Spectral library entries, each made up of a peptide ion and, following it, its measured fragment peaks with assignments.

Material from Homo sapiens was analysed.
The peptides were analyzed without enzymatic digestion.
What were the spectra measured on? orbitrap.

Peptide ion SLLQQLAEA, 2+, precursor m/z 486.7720
72.082 13
74.822 2
84.045 15 imm. E-H2O
86.097 89 imm. L/I
87.305 2
90.056 37 y_1
101.071 6 imm. Q
102.055 33 imm. E
120.129 2
132.102 27
155.081 2
173.092 8
173.129 33 a_2
178.560 2
186.124 2
186.905 2
199.180 20 internal LL-CO
201.087 100 y_2-H2O
201.123 34 b_2
208.578 14
214.119 2
214.155 3 internal LQ-CO
216.431 2
219.098 10 y_2
219.134 39
227.176 14 internal LL
240.097 3
242.150 21 internal LQ
243.134 2
250.220 2
254.150 3
255.855 2
257.124 11 internal QQ
258.984 2
272.161 2
285.665 2
290.134 3 y_3
296.197 3 b_3-H2O
297.155 2
311.171 2
313.187 3 internal QLA
314.171 2 internal LAE
314.207 9 b_3
328.214 3
353.182 9
357.177 7
369.249 2
370.209 18 internal LQQ
376.196 2
422.718 2
424.219 3
442.267 9 b_4
459.294 3
490.572 2
552.311 5 b_5-H2O
553.301 4 b_5-NH3
570.325 28 b_5
583.346 3
606.031 3
626.392 4
665.397 5 b_6-H2O
682.411 4
683.407 18 b_6
737.425 4 b_7-NH3
Match confidence: 0.99

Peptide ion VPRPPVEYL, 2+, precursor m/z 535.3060
84.082 2
86.097 36 imm. L/I
102.056 3 imm. E
110.072 5
120.081 9
129.103 3
132.102 22 y_1
136.076 57 imm. Y
157.098 4
183.150 3
185.092 1
197.129 2 b_2
209.237 2
209.706 1
233.165 9
243.135 4
245.187 2
254.162 2 internal PR
260.175 2
261.160 4
265.119 2
268.167 2
272.125 2
278.140 1
286.177 2
295.166 20 y_2
353.230 4 b_3
441.147 3
469.760 1 b_8++
470.265 3
508.326 3
518.309 1
618.409 4 a_6
646.406 16 b_6
676.377 15 internal PRPPVE
717.382 2 y_6
729.392 1
747.454 6 a_7
773.453 5
775.448 100 b_7
826.434 9
826.511 1
839.441 8
860.486 17
873.480 1 y_7
910.515 1 a_8
911.584 6
938.511 19 b_8
944.551 2
957.539 37
970.537 6 y_8
1070.682 4
Match confidence: 0.99

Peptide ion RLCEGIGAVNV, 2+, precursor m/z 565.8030
84.082 4
86.097 14 imm. L/I
104.053 4
118.087 1 y_1
120.081 4
129.103 12
130.087 4
132.102 2
147.113 9
150.059 1
209.746 1
214.119 2 y_2-H2O
215.103 3 y_2-NH3
232.130 4 y_2
233.165 2
240.134 2
242.187 1
260.197 8
261.091 2
373.281 1
499.299 2
556.347 1
556.835 1
627.359 15
642.395 2
672.351 1 b_6
718.401 2
729.374 4 b_7
730.399 2
741.462 4
742.355 4
758.400 15 y_8
772.414 1 a_8
800.410 11 b_8
827.449 1
843.489 6
855.438 2
869.412 2
870.506 8
871.484 27 a_9
899.480 6 b_9
956.573 7
984.570 12
986.565 2
1002.578 2
1014.509 2
1016.610 4
1113.650 5
1129.689 10
1130.674 100
Match confidence: 0.99

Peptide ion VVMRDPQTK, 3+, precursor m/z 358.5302
84.045 5 imm. Q-NH3
84.082 13 imm. K-NH3
104.054 2 imm. M
115.087 1
129.103 18 y_1-H2O
130.087 9 y_1-NH3
147.113 13 y_1
155.118 2
171.150 47 a_2
199.145 9 b_2
203.122 3
208.656 2
213.124 1
226.119 9 internal PQ
230.150 7 y_2-H2O
248.161 22 y_2
259.132 2
271.123 3
288.149 2 internal MR
308.666 3
327.166 5 internal PQT
331.192 5
364.183 1
376.220 2 y_3
386.149 1
387.218 2 internal VMR
403.176 40 internal MRD
420.706 1
429.218 2 y_7-H2O++
430.260 6
455.262 5 y_4-H2O
473.273 57 y_4
502.245 53 internal VMRD
517.256 4
588.301 1 y_5
600.294 7
616.323 3
628.289 17
644.285 2
685.305 2
699.362 4
701.342 2
701.347 2
711.326 3
727.357 18
729.334 2
729.337 4
744.400 3 y_6
747.347 3
800.409 4
810.392 1
828.404 5
846.409 1
858.417 4 y_7-NH3
875.441 100 y_7
877.444 1
956.500 4 y_8-H2O
974.510 81 y_8
976.515 4
Match confidence: 0.99